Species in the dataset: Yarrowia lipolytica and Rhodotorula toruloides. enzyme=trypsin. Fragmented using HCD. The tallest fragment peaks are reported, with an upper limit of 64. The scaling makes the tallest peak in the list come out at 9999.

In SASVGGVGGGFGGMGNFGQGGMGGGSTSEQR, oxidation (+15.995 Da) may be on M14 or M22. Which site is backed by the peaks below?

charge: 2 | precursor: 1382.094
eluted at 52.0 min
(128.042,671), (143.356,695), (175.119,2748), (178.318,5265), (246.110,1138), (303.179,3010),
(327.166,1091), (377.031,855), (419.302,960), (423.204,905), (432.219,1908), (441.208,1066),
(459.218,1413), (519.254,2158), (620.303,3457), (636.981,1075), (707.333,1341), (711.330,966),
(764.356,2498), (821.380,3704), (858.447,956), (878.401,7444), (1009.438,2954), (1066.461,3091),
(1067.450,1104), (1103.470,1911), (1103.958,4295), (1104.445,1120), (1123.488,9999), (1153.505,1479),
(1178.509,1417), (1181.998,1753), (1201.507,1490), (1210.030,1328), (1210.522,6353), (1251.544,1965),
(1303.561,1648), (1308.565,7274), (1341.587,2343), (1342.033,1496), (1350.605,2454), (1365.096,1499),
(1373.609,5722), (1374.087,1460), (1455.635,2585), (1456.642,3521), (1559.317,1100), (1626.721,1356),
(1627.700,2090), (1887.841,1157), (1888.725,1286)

Modified at M14: SASVGGVGGGFGGM(ox)GNFGQGGMGGGSTSEQR. Localization to M14 is in line with y11 at 1066.461, y12 at 1123.488 and b16 at 1308.565; localization to M22 is not.

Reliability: 0.99
Fragment matches:
y12	1123.49
y9	878.40
b16	1308.57
prec-NH3++	1373.61
y8	821.38
b17 M+1	1456.64
y5	620.30
y11	1066.46
y2	303.18
y10	1009.44
y1	175.12
b17	1455.64
y7	764.36
y4	519.25
y13	1251.54
y24++	1103.47
y3	432.22
y27-NH3++	1201.51
b6	459.22
y17	1626.72
y6	707.33
y27++	1210.03
b3	246.11
b4-H2O	327.17
b6-H2O	441.21